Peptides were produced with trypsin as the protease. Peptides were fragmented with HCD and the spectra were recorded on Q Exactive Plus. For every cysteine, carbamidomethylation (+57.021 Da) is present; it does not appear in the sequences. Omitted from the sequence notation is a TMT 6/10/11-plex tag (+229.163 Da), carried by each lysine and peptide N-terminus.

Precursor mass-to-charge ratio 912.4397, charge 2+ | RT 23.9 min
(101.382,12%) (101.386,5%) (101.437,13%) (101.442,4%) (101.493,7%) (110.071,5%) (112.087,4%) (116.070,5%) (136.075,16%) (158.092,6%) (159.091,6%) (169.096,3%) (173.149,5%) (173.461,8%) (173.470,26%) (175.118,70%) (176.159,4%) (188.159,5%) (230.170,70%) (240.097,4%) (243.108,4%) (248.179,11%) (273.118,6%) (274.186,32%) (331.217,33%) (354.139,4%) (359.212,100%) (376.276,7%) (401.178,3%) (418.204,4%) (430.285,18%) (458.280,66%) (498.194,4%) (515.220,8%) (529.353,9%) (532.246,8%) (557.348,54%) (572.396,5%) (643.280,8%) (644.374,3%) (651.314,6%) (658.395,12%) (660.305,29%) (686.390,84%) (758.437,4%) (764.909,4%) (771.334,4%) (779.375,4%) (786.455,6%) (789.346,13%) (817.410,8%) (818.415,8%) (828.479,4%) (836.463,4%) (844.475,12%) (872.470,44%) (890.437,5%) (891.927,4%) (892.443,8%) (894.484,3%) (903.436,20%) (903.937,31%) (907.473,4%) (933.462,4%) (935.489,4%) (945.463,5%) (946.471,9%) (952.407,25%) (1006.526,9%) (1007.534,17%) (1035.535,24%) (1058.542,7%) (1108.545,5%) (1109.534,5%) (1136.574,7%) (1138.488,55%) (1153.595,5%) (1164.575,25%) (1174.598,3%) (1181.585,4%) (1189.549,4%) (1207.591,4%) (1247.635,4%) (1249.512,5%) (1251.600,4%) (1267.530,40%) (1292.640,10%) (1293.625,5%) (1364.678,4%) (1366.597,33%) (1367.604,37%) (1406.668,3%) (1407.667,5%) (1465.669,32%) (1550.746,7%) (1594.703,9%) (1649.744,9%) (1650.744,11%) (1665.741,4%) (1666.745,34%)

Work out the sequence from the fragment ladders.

A precursor at m/z 912.4397 with charge 2+ means a neutral mass of 1822.865 Da.

The y ions, taken from the C-terminus, build up from water plus a proton (19.018):
y1 175.118: +156.100 = R
y3 418.204: +243.086 = a mass that would fit D + Q, or E + N, or G + W
y4 532.246: +114.042 = N
y5 660.305: +128.059 = Q
y6 789.346: +129.041 = E
y7 952.407: +163.061 = Y
y8 1138.488: +186.081 = W
y9 1267.530: +129.042 = E
y10 1366.597: +99.067 = V
y11 1465.669: +99.072 = V
Going from the last y ion to the whole peptide (MH+): 358.20 = E with the terminal +229.16

From a start of one proton (1.007), the b ions read from the N-terminal end:
b1 359.212: +358.205 = E with the terminal +229.16
b2 458.280: +99.068 = V
b3 557.348: +99.068 = V
b4 686.390: +129.042 = E
b5 872.470: +186.080 = W
b6 1035.535: +163.065 = Y
b7 1164.575: +129.040 = E
b8 1292.640: +128.065 = Q
b9 1406.668: +114.028 = N
From the final b ion to the full peptide (MH+, water subtracted): 399.19 = residues not identified by this step

Together the steps give EVVEWYEQN(243.086 Da)R, with each open stretch written as its mass.

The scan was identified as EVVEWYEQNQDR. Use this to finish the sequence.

243.086: QD, 243.086 by calculation
The whole peptide comes to 1822.869 Da, against 1822.865 measured.

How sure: 0.99
Peak labels: {"immonium R-NH3": 112.087, "immonium Y": 136.075, "y(1)-NH3": 158.092, "immonium W": 159.091, "y(1)": 175.118, "whole tag": 230.170, "internal QN": 243.108, "y(2)-NH3": 273.118, "a(1)": 331.217, "b(1)": 359.212, "y(3)-NH3": 401.178, "y(3)": 418.204, "a(2)": 430.285, "b(2)": 458.280, "y(4)-NH3": 515.220, "a(3)": 529.353, "y(4)": 532.246, "b(3)": 557.348, "y(5)-NH3": 643.280, "a(4)": 658.395, "y(5)": 660.305, "b(4)": 686.390, "y(6)-H2O": 771.334, "y(6)": 789.346, "a(5)": 844.475, "b(5)": 872.470, "precursor-H2O^2": 903.436, "precursor-H2O^2 iso1": 903.937, "y(7)": 952.407, "a(6)": 1007.534, "b(6)": 1035.535, "a(7)": 1136.574, "y(8)": 1138.488, "b(7)": 1164.575, "y(9)-H2O": 1249.512, "y(9)": 1267.530, "b(8)": 1292.640, "y(10)": 1366.597, "y(10) iso1": 1367.604, "b(9)": 1406.668, "b(9) iso1": 1407.667, "y(11)": 1465.669}